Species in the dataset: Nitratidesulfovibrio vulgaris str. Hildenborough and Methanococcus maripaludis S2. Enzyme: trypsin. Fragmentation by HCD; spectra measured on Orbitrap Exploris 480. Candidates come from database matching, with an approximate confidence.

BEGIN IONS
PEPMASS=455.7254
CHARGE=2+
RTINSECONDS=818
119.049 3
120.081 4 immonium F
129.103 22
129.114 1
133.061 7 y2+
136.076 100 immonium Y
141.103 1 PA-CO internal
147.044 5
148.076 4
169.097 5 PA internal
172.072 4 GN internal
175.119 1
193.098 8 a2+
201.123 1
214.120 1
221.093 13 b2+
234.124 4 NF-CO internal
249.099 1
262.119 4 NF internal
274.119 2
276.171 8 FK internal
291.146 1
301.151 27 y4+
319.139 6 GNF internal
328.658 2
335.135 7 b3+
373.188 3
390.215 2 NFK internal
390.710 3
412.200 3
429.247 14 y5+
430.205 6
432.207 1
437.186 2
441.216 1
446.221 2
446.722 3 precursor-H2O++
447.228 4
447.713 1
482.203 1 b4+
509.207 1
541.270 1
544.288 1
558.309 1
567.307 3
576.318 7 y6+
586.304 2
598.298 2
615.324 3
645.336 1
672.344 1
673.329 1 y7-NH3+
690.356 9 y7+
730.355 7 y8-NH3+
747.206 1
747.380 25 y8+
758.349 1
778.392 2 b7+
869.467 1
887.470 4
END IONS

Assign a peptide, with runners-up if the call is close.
{"YGNFKPAGG": "99%"}

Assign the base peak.
m/z 136.076 is immonium Y: the immonium ion of tyrosine.

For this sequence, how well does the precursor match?
theoretical_mz=455.7245; error=+2.0 ppm.

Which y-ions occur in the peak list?
y2, y4, y5, y6, y7 and y8.

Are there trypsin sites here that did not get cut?
None present.